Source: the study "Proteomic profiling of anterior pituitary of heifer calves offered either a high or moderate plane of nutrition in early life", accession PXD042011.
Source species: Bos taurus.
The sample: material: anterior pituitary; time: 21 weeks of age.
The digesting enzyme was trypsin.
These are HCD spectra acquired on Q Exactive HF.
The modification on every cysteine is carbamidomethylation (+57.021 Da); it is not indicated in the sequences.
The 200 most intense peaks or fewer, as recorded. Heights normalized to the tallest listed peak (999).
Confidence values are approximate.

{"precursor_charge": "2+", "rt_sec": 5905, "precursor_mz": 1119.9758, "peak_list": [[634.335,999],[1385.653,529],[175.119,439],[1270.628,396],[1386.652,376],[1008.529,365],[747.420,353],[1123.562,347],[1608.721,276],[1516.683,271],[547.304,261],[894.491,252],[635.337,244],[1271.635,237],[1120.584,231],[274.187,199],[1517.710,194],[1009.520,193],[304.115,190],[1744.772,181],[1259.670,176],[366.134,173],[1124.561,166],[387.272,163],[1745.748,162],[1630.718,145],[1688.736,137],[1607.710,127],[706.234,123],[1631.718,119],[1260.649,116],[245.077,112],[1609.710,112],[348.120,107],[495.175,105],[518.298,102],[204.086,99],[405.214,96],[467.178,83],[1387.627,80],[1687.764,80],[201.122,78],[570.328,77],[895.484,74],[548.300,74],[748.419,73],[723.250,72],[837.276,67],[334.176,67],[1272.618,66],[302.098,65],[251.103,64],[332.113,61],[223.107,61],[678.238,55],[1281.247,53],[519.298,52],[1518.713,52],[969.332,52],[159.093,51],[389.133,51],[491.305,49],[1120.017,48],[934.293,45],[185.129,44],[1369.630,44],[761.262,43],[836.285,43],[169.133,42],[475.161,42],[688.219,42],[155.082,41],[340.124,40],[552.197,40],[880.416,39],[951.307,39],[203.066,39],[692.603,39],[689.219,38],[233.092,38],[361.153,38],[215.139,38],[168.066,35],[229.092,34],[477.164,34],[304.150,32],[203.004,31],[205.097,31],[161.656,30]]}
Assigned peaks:
mz,ion
175.119,y1
274.187,y2
387.272,y3
547.304,y4
634.335,y5
747.420,y6
894.491,y7
1008.529,y8
1123.562,y9
1270.628,y10
1385.653,y11
1516.683,y12
1630.718,y13
1687.764,y14
1744.772,y15
251.103,b2
366.134,b3
495.175,b4
552.197,b5
723.250,b7
969.332,b9
233.092,b2-H2O
348.120,b3-H2O
477.164,b4-H2O
706.234,b7-NH3
836.285,b8-H2O
837.276,b8-NH3
951.307,b9-H2O
223.107,a2
467.178,a4
201.122,int. IS
203.066,int. SD
229.092,int. GGN
245.077,int. DE
302.098,int. DEG
361.153,int. ISC
389.133,int. SDEG
635.337,y5 isotope
748.419,y6 isotope
1124.561,y9 isotope
1271.635,y10 isotope
1386.652,y11 isotope
1631.718,y13 isotope
Suggested sequence: YSDEGGNMDFDNFISCLVR
Confidence: confident, 99%
Error: +0.6 ppm
Backbone bonds with an ion: 17 of 18
Protein's organism: Bos taurus
Measured neutral mass: 2237.937 Da
Residues whose order the peaks leave open: Y1-S2